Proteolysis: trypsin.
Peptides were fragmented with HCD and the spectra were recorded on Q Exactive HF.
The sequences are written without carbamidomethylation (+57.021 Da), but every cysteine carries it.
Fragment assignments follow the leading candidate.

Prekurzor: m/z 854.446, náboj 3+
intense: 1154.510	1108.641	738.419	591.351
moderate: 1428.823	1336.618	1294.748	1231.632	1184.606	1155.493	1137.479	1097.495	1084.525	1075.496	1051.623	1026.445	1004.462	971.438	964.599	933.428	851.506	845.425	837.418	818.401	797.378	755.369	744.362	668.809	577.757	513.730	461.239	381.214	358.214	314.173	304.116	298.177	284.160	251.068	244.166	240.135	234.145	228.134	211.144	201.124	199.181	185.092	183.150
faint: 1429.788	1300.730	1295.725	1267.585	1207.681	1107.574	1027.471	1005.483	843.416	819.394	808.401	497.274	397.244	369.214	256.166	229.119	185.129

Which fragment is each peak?
y2 = 234.145; y3 = 381.214; y5 = 591.351; y6 = 738.419; y7 = 851.506; y8 = 964.599; y9 = 1051.623; y10 = 1108.641; y12 = 1294.748; b2 = 185.092; b3 = 298.177; b4 = 369.214; b6 = 497.274; b9 = 797.378; b11 = 1026.445; b12 = 1097.495; b13 = 1154.510; b14 = 1267.585; b13-17 = 1137.479; b15-18 = 1336.618; int PI-28 = 183.150; int IA = 185.129; int LS = 201.124; int PI = 211.144; int LFP = 358.214

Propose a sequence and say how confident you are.
SPIAGADGQNDAGLSVGSLLFPLFSK
Confidence: 0.99

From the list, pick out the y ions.
y2, y3, y5, y6, y7, y8, y9, y10 and y12.

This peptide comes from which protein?
Choloylglycine hydrolase/NAAA C-terminal domain-containing protein (PMEA_00025238, A0AAU9XLW7, Pocillopora meandrina), residues 88 to 113.

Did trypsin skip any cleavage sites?
No site was missed.